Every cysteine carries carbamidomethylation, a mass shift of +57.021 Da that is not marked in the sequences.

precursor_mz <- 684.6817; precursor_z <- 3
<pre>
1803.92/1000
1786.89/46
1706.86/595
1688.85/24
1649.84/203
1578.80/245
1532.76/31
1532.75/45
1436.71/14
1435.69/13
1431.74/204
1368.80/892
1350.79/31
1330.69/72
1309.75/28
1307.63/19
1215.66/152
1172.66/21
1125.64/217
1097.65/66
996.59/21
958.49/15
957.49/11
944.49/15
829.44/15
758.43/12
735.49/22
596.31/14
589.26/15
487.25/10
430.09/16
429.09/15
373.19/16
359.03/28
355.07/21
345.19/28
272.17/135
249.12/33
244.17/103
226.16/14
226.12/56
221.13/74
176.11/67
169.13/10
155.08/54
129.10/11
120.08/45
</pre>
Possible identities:
1. FTPGAFTN[+0.9840]QIQAAFREPR - 0.85
Mods: deamidation on N8; Molecular formula: C93H138N26O27; Error: +0.4 ppm; Cleavages seen: 8 of 17; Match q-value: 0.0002; Precursor neutral mass: 2051.023 Da; Stretches of unproven order: F1-T2, Q9-E16, P17-R18
Peak assignments:
- 1803.92: y_16
- 1706.86: y_15
- 1578.80: y_13
- 1431.74: y_12
- 1649.84: y_14
- 1215.66: y_10
- 272.17: y_2
- 221.13: a_2
- 1330.69: y_11
- 226.12: internal PGA
- 155.08: internal PG
- 1786.89: y_16-NH3
- 120.08: immonium F
- 249.12: b_2
- 1688.85: y_15-H2O
- 373.19: internal PGAF
- 589.26: internal PGAFTN[+0.9840]
- 957.49: y_8-NH3

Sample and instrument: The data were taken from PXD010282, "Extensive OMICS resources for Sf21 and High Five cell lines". Species in the dataset: Spodoptera frugiperda and Trichoplusia ni. Recorded for this sample: strain: High Five; material: cells; extract: tryptic peptides, high pH reversed-phase prefractionated; method: MaxQuant Andromeda peak list, HCD FTMS. The protease used was trypsin. The software merged each recognised isotope cluster into one peak at charge 1.